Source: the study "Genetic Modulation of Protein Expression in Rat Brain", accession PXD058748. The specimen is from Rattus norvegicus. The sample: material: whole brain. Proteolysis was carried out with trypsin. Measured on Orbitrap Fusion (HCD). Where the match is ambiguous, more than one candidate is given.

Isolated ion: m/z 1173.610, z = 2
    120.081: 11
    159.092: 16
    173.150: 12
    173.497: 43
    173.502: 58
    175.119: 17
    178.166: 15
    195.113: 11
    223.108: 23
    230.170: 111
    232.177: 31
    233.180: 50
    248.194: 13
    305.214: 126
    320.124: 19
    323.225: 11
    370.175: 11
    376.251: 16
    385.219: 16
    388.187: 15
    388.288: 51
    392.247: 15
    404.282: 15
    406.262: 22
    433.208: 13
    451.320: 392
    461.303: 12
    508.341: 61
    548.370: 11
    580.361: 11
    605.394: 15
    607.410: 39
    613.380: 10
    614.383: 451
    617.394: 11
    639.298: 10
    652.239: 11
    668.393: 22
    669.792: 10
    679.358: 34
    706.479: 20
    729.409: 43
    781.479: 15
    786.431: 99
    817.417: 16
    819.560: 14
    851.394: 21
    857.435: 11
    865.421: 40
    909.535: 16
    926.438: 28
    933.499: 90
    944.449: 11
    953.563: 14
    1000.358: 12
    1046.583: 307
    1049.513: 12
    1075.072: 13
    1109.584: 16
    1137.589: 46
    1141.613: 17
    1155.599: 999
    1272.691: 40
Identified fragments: Imm-W = 159.092, whole tag = 305.214, b1 = 392.247, y1 = 451.320, y2 = 508.341, y3 = 607.410, b4 = 679.358, y4 = 706.479, y5 = 819.560, b6 = 865.421, precursor-CH4SO 2+ = 1141.613
Leading candidate: [+304.2071]-SATDADM[+15.9949]ANSGWLVVGK[+304.2071]
Posterior probability: 0.99
Other candidates: none
Mods: a TMTpro tag on the N-terminus, oxidation on M7 and a TMTpro tag on K17 | Backbone bonds with an ion: 8 of 16 | From protein: Golgi brefeldin A resistant guanine nucleotide exchange factor 1 (Gbf1, F1M8X9) | Organism: Rattus norvegicus | Measured neutral mass: 2345.205 Da | Stretches of unproven order: A2-D4, A5-D6, M7-W12